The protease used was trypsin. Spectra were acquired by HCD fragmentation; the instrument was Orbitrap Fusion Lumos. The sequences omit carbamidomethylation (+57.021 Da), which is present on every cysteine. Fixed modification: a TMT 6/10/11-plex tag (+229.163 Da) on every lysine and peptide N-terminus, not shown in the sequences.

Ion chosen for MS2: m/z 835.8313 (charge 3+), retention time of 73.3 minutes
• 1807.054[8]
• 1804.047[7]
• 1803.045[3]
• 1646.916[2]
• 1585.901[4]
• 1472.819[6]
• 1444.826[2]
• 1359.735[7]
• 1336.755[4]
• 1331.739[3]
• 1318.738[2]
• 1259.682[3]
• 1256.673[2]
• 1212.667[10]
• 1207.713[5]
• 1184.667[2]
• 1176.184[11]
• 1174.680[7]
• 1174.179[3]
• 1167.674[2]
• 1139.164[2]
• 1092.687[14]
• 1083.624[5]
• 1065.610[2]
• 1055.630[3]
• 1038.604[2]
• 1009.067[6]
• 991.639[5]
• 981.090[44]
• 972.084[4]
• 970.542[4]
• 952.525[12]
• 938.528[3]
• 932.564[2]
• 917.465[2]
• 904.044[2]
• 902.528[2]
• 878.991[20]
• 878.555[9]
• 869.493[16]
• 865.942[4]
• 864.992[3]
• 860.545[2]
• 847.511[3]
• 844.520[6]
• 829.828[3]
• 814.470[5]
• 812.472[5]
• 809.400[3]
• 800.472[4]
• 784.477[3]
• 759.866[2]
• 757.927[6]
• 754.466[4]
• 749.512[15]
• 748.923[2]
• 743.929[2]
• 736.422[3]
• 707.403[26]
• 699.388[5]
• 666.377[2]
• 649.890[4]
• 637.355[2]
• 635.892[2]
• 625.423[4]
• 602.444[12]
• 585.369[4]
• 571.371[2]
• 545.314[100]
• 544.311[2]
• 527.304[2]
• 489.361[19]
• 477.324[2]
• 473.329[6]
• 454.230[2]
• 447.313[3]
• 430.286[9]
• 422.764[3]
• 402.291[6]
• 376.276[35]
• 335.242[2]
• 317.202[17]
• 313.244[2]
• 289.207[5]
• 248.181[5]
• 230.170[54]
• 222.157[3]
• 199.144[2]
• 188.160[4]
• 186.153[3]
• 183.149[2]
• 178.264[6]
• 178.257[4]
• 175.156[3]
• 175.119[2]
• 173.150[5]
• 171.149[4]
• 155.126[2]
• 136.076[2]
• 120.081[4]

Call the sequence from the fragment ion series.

The neutral mass is 2504.472 Da for the 3+ precursor at m/z 835.8313.

y ions in order from the C-terminus, measured from water plus a proton (19.018):
y1 376.276: +357.258 = K(+229.16)
y2 489.361: +113.085 = L/I
y3 602.444: +113.083 = L/I
y4 749.512: +147.068 = F
y5 878.555: +129.043 = E
y6 991.639: +113.084 = L/I
y7 1092.687: +101.048 = T
y8 1207.713: +115.026 = D
y9 1336.755: +129.042 = E
Interval from the last y ion to the full peptide (MH+): 1168.72 = a stretch of undetermined residues

b-ion series, N-terminus onward, starting at 1.007 (a proton):
b1 317.202: +316.195 = S with the terminal +229.16
b2 430.286: +113.084 = L/I
b3 545.314: +115.028 = D
b5 699.388: +154.074 = a gap that may be G + P (this step gives no order)
b6 812.472: +113.084 = L/I

The complement of y 1336.755 lies 357.26 from b 812.472: K(+229.16)

These singly charged ions give only part of the sequence: SLD{154.074}LKEDTLEFLLK. I and L are not distinguished.

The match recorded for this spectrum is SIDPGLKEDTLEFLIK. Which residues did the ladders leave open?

Gap 154.074 -> PG (154.074)
The whole peptide comes to 2504.471 Da, against 2504.472 measured.

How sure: 99%
Ion assignments: [(545.314, "b3"), (230.170, "intact tag"), (981.090, "y13²⁺"), (376.276, "y1"), (707.403, "b9²⁺"), (878.991, "b12²⁺"), (489.361, "y2"), (317.202, "b1"), (869.493, "internal-PGLKED"), (749.512, "y4"), (1092.687, "y7"), (952.525, "b13²⁺"), (602.444, "y3"), (878.555, "y5"), (430.286, "b2"), (402.291, "a2"), (757.927, "b10²⁺"), (1009.067, "b14²⁺"), (991.639, "y6"), (814.470, "b11²⁺"), (1207.713, "y8"), (289.207, "a1"), (699.388, "b5"), (812.472, "b6"), (625.423, "internal-PGLK"), (120.081, "imm. F"), (1336.755, "y9"), (754.466, "internal-PGLKE"), (649.890, "b8²⁺"), (585.369, "b7²⁺"), (972.084, "y13-H2O²⁺"), (784.477, "a6"), (829.828, "precursor-H2O³⁺"), (847.511, "y10²⁺"), (527.304, "b3-H2O"), (1065.610, "b15²⁺"), (1038.604, "y14²⁺"), (1318.738, "y9-H2O"), (860.545, "y5-H2O"), (748.923, "b10-H2O²⁺"), (932.564, "y12²⁺")]